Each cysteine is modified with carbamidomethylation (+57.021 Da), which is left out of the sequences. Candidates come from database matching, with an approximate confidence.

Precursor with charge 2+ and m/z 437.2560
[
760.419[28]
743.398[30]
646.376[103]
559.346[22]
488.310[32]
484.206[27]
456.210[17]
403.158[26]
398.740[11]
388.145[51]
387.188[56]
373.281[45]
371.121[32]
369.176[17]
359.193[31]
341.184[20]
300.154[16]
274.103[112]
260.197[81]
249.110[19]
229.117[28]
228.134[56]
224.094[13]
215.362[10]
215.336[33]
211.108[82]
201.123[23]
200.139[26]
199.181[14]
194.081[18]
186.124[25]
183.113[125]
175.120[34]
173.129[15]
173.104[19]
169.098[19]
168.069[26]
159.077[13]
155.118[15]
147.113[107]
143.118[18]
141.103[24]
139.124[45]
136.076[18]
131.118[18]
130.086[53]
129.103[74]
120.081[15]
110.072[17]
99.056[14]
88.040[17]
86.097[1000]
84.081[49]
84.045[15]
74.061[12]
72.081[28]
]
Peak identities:
| m/z | ion |
|---|---|
| 86.097 | imm(L/I) |
| 274.103 | SAD internal |
| 147.113 | y1 |
| 646.376 | y6 |
| 211.108 | b2-NH3 |
| 260.197 | y2 |
| 129.103 | y1-H2O |
| 228.134 | b2 |
| 387.188 | SADL internal |
| 130.086 | y1-NH3 |
| 388.145 | NSAD internal |
| 84.081 | imm(K-NH3) |
| 373.281 | y3 |
| 488.310 | y4 |
| 743.398 | y7-NH3 |
| 760.419 | y7 |
| 229.117 | DL internal |
| 484.206 | b5-NH3 |
| 200.139 | a2 |
| 201.123 | DL-CO internal |
| 559.346 | y5 |
| 88.040 | imm(D) |
| 369.176 | b4-NH3 |
| 300.154 | ADL internal |
| 159.077 | SA internal |
ID: LNSADLLK
Probability correct: 99%
Modifications: none
Molecular formula: C38H68N10O13
Monoisotopic mass: 872.4967 Da
Measured neutral mass: 872.497 Da
Specificity: one end was not made by the enzyme
Residues whose order the peaks leave open: none

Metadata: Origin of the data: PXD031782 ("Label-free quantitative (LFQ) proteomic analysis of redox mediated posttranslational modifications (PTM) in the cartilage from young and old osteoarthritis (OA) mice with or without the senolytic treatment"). Taxonomy: Mus musculus. Sample conditions: strain: C57BL/6; material: knee joint cartilage; health: osteoarthritis (anterior cruciate ligament transection). Protease: trypsin. The instrument was Q Exactive HF.